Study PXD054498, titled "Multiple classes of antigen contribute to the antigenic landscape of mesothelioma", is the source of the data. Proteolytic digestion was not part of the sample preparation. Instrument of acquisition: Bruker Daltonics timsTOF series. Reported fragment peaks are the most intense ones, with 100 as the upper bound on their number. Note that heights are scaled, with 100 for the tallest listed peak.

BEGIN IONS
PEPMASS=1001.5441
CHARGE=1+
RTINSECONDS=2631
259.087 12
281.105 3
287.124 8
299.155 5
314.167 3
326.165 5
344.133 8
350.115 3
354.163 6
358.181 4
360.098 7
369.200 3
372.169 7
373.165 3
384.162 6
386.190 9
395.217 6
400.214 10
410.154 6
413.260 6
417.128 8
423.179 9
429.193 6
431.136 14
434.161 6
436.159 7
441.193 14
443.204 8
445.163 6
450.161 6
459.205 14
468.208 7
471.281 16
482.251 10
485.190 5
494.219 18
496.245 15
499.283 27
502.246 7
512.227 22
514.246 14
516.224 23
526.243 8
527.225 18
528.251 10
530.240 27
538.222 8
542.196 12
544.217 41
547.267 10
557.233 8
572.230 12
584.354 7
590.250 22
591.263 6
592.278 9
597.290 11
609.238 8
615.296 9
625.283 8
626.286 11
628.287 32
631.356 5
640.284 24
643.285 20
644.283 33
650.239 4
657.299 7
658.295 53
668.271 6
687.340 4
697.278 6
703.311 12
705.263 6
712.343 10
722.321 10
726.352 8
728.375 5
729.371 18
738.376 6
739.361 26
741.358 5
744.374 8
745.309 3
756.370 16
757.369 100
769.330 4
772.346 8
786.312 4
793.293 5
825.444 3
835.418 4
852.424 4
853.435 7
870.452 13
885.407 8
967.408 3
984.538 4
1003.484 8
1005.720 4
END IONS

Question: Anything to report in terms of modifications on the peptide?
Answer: The answer is no.

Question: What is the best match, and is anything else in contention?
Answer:
1. EEISAQVLL | 0.99

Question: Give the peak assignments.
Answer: 259.087 (b2) | 372.169 (b3) | 459.205 (b4) | 530.240 (b5) | 658.295 (b6) | 757.369 (b7) | 870.452 (b8) | 441.193 (b4-H2O) | 512.227 (b5-H2O) | 640.284 (b6-H2O) | 739.361 (b7-H2O) | 852.424 (b8-H2O) | 853.435 (b8-NH3) | 502.246 (a5) | 729.371 (a7) | 984.538 (prec-NH3) | 400.214 (internal ISAQ)